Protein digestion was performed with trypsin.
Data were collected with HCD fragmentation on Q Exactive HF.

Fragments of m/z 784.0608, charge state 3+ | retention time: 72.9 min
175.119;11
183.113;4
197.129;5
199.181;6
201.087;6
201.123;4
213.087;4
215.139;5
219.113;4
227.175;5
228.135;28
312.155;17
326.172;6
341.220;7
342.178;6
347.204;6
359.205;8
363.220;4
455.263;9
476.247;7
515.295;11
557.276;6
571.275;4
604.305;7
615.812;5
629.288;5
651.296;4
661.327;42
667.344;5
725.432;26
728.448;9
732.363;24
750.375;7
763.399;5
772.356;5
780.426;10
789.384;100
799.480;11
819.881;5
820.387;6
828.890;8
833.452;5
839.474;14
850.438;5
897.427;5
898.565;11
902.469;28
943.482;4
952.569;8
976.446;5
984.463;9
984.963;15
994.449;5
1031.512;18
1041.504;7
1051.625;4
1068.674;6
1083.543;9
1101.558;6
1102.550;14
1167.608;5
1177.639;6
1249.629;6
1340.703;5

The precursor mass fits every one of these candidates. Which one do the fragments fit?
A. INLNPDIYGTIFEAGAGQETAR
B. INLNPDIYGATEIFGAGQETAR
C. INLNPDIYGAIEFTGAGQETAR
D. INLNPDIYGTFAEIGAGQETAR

Option D: INLNPDIYGTFAEIGAGQETAR.

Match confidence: near certain
Peak assignments: y1 (175.119), y3 (347.204), y4 (476.247), y5 (604.305), y6 (661.327), y7 (732.363), y8 (789.384), y9 (902.469), y10 (1031.512), y11 (1102.550), y12 (1249.629), b2 (228.135), b3 (341.220), b4 (455.263), b6 (667.344), b7 (780.426), b8 (943.482), b10 (1101.558), y8-NH3 (772.356), b7-NH3 (763.399), b10-H2O (1083.543), internal AE (201.087), internal PD (213.087), internal FA (219.113), internal PDI (326.172), internal NLN (342.178)